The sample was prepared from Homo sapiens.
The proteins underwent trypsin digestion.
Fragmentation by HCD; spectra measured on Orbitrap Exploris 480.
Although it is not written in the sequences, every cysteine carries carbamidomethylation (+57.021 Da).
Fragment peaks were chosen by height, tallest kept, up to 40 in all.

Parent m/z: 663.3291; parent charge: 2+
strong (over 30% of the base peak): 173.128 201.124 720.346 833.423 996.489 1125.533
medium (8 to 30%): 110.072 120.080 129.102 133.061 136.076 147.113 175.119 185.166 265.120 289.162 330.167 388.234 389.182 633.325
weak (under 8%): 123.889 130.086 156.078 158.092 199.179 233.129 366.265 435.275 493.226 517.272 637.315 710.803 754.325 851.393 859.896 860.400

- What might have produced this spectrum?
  {"TVEYLSNMVGGR": 0.99}

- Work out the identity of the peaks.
  136.076 [Imm-Y], 158.092 [y1-NH3+], 173.128 [a2+], 175.119 [y1+], 201.124 [b2+], 289.162 [y3+], 330.167 [b3+], 388.234 [y4+], 493.226 [b4+], 633.325 [y6+], 720.346 [y7+], 833.423 [y8+], 996.489 [y9+], 1125.533 [y10+]

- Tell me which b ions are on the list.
  b2, b3 and b4.

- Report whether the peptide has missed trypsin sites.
  It has none.